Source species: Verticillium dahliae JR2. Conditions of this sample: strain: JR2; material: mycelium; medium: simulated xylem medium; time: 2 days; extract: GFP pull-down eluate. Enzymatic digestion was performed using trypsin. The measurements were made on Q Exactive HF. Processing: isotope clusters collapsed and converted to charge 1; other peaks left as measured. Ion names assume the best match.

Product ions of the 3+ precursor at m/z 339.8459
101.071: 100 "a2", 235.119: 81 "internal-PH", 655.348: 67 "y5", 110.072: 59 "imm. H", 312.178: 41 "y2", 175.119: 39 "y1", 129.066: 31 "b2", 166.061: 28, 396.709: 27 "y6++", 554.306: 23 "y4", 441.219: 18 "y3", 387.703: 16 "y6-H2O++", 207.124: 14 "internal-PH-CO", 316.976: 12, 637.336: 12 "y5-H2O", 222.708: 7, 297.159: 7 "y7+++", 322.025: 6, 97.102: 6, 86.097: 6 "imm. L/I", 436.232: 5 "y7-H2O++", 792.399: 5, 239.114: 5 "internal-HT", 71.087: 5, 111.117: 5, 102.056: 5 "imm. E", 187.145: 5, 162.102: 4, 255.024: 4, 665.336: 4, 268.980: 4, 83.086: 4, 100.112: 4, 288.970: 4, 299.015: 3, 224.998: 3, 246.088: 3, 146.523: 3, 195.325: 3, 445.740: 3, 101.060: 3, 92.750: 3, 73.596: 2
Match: GAPHTLEHR
Conf.: 0.99
Modified residues: none; Elemental formula: C43H68N16O13; Explained intensity: 81%; Backbone bonds with an ion: 7 of 8; Source protein: Inorganic pyrophosphatase (BJF96_g1998, A0A2J8CCJ2); Position in protein: 11-19; Measured neutral mass: 1016.516 Da; Order not shown by the fragments: G1-A2